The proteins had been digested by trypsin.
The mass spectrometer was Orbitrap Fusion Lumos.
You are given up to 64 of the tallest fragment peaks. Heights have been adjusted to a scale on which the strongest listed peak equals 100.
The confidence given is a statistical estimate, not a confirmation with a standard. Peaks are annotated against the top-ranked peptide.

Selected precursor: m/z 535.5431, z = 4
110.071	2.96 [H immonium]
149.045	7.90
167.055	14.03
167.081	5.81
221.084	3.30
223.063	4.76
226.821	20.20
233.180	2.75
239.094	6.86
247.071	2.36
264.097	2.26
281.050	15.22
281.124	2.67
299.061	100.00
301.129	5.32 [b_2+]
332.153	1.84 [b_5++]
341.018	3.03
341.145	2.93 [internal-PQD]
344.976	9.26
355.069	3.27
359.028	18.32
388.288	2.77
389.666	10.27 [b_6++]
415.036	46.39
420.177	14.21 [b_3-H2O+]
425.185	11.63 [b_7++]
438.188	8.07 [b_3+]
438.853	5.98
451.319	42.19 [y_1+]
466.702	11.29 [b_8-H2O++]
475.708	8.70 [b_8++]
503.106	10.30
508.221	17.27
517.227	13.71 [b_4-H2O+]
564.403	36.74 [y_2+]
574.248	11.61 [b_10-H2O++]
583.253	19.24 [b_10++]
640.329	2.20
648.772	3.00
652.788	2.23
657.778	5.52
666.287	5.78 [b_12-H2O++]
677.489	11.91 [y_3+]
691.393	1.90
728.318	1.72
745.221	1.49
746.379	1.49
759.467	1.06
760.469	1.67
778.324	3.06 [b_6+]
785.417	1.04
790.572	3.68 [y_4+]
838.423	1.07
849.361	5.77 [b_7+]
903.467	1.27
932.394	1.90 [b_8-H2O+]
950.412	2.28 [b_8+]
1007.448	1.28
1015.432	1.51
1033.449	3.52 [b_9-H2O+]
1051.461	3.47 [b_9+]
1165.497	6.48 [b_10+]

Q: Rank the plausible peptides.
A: HYHPQDATTNPSLLLK(tmtpro) - very strong, 99%

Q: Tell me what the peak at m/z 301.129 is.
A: The ion at m/z 301.129 is b_2+, corresponding to the first 2 residues (HY), charge 1+.

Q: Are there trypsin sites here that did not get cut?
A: None present.

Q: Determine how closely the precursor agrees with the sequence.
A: The computed m/z is 535.5434; the error is therefore -0.6 ppm.